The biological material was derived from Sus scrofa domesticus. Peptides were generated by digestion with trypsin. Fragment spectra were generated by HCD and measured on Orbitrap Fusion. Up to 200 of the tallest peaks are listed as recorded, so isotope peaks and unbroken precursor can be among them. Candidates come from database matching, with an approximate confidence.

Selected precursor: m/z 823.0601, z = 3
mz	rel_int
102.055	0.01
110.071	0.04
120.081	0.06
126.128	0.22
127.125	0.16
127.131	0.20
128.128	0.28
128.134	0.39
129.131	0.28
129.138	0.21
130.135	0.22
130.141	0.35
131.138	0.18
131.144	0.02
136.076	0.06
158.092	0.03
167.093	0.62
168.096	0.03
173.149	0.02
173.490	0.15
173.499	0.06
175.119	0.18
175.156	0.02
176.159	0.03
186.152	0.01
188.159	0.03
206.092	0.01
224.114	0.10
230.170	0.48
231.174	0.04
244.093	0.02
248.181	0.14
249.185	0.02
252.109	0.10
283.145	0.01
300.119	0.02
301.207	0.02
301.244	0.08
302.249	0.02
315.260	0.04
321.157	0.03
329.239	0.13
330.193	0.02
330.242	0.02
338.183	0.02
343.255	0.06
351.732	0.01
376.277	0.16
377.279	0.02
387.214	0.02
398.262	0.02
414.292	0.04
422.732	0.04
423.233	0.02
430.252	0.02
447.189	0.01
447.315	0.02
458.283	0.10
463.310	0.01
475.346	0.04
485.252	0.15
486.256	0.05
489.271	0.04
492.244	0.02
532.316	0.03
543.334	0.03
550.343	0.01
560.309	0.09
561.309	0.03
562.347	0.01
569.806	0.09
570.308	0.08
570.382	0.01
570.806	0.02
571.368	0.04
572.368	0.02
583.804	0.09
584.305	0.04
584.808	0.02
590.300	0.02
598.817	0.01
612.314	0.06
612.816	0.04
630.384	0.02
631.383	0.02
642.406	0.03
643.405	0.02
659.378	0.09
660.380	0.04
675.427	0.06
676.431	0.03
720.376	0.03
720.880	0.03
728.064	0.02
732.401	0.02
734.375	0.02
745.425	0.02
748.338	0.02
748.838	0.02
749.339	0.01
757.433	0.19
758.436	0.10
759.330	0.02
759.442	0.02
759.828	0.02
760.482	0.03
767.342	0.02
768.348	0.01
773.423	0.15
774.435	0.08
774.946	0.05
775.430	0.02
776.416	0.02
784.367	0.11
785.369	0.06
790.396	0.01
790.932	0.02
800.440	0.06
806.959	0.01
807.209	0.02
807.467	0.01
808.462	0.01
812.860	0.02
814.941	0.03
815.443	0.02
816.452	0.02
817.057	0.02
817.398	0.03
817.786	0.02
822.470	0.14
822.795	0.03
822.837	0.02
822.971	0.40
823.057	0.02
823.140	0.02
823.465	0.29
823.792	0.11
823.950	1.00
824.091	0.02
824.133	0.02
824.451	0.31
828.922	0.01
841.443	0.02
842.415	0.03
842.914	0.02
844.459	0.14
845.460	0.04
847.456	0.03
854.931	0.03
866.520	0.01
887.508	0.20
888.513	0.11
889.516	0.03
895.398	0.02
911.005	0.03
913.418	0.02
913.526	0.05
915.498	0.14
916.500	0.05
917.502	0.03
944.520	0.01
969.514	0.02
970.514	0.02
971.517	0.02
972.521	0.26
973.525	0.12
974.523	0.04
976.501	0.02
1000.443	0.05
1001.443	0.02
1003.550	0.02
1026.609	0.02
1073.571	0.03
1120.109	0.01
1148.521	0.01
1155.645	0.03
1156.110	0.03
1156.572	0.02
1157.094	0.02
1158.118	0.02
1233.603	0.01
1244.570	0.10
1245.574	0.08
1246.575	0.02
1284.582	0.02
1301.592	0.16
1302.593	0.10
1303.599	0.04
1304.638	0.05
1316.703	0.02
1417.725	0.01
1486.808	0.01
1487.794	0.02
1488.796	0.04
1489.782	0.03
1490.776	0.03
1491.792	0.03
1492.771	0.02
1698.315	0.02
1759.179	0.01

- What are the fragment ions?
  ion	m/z
y1+ +R	175.119
y2+ +Y	338.183
y3+ +F	485.252
y6+ +PSD	784.367
y7+ +E	913.418
y8+ +S	1000.443
y10+ +PF	1244.570
y11+ +G	1301.592
y12++ +H[Carbamidomethyl]	748.338
b1+ +[TMT6plex]-V	329.239
b2+ +C[Carbamidomethyl]	489.271
b3+ +A	560.309
b4+ +V	659.378
b5+ +N	773.423
b6+ +A	844.459
b7+ +A	915.498
b8+ +G	972.521
b9++ +H[Carbamidomethyl]	583.804
b10++ +G	612.314
b12++ +PF	734.375
b14++ +SE	842.415
y1-NH3+	158.092
y2-NH3+	321.157
y6-NH3+	767.342
y7-H2O+	895.398
a1+	301.244
a3+	532.316
a4+	631.383
a5+	745.425
a8+	944.520
precursor-H2O+++	817.057
internal PSD	300.119
internal PSDF	447.189
imm(E)	102.055
imm(H)	110.071
imm(F)	120.081
imm(Y)	136.076
intact tag	230.170
tag reporter	126.128
tag reporter	127.125
tag reporter	127.131
tag reporter	128.128
tag reporter	128.134
tag reporter	129.131
tag reporter	129.138
tag reporter	130.135
tag reporter	130.141
tag reporter	131.138
tag reporter	131.144
intact tag 13C	231.174
a1+ 13C	302.249
b1+ 13C	330.242
y3+ 13C	486.256
b3+ 13C	561.309
b9++ 13C	584.305
b9++ 13C2	584.808
b10++ 13C	612.816
b4+ 13C	660.380
y12++ 13C	748.838
y12++ 13C2	749.339
y6-NH3+ 13C	768.348
y6+ 13C	785.369
precursor-H2O+++ 13C	817.398
b14++ 13C	842.914
b6+ 13C	845.460
b7+ 13C	916.500
b7+ 13C2	917.502
b8+ 13C	973.525
b8+ 13C2	974.523
y8+ 13C	1001.443
y10+ 13C	1245.574
y10+ 13C2	1246.575
y11+ 13C	1302.593
y11+ 13C2	1303.599

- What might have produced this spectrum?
  [TMT6plex]-VC[Carbamidomethyl]AVNAAGH[Carbamidomethyl]GPFSEPSDFYR 90%

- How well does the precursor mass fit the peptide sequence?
  By calculation the m/z is 823.0603, which means an error of -0.2 ppm.